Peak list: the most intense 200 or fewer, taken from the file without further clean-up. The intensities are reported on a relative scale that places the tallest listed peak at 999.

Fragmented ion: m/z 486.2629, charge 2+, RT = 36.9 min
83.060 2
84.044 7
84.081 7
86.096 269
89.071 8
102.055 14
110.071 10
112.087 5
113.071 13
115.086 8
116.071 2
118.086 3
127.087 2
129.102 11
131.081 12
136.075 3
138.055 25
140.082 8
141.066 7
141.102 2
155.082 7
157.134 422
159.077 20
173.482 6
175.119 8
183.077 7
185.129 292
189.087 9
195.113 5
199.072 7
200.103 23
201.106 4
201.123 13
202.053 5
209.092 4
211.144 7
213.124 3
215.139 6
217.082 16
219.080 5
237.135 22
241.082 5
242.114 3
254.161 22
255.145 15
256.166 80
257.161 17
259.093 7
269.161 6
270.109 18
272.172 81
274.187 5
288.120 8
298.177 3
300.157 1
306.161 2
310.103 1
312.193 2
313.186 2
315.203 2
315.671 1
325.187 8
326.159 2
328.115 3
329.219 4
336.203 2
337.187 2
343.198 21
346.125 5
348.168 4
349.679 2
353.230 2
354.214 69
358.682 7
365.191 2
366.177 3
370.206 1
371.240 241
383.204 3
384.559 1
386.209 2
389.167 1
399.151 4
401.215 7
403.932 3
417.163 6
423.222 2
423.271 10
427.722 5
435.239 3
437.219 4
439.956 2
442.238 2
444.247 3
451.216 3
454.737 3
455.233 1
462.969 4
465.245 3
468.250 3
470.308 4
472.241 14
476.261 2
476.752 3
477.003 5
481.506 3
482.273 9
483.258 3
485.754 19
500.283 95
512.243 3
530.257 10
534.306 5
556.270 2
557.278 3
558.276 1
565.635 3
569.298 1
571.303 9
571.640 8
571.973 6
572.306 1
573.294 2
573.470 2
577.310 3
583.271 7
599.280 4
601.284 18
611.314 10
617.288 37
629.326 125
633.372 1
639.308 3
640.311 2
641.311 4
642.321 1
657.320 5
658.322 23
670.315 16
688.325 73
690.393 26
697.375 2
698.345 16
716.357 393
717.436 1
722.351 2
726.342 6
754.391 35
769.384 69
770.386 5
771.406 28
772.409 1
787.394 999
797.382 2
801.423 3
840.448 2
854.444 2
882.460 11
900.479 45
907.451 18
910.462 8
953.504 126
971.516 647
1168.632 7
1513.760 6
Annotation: 118.086 -> y1 +V, 274.187 -> y2 +R, 371.240 -> y3 +P, 500.283 -> y4 +E, 629.326 -> y5 +E, 716.357 -> y6 +S, 358.682 -> y6^2, 787.394 -> y7 +A, 900.479 -> y8 +L, 185.129 -> b2 +AL, 256.166 -> b3 +A, 343.198 -> b4 +S, 472.241 -> b5 +E, 601.284 -> b6 +E, 854.444 -> b8 +PR, 427.722 -> b8^2, 257.161 -> y2-NH3, 353.230 -> y3-H2O, 354.214 -> y3-NH3, 482.273 -> y4-H2O, 483.258 -> y4-NH3, 611.314 -> y5-H2O, 306.161 -> y5-H2O^2, 349.679 -> y6-H2O^2, 769.384 -> y7-H2O, 882.460 -> y8-H2O, 325.187 -> b4-H2O, 583.271 -> b6-H2O, 157.134 -> a2, 315.203 -> a4, 444.247 -> a5, 971.516 -> precursor, 131.081 -> internal AS-CO, 141.066 -> internal AS-H2O, 159.077 -> internal AS, 189.087 -> internal SE-CO, 199.072 -> internal SE-H2O, 217.082 -> internal SE, 241.082 -> internal EE-H2O, 254.161 -> internal PR, 259.093 -> internal EE, 270.109 -> internal ASE-H2O, 288.120 -> internal ASE, 328.115 -> internal SEE-H2O, 346.125 -> internal SEE, 365.191 -> internal EPR-H2O, 383.204 -> internal EPR, 417.163 -> internal ASEE, 512.243 -> internal EEPR, 84.044 -> Imm-E-H2O, 86.096 -> Imm-L/I, 102.055 -> Imm-E, 112.087 -> Imm-R-NH3, 770.386 -> y7-H2O iso1
Candidates:
* ALASEEPRV, probability 0.99
Matched intensity: 81%
Bonds covered: 8 of 8
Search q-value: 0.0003
Protein: Nesprin-3 (SYNE3, Q6ZMZ3)
Protein positions: 384-392
Neutral mass: 970.511 Da

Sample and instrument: In terms of species, the sample is from Homo sapiens. Sample details: run type: fraction series; strain: SK-N-MC expressing HLA-A*02:01; material: cells; health: Ewing sarcoma; treatment: untreated; extract: HLA class I peptides (bb7.2 immunoprecipitation); fraction: 3. No protease was used to prepare these peptides. The spectra were recorded on Orbitrap Fusion.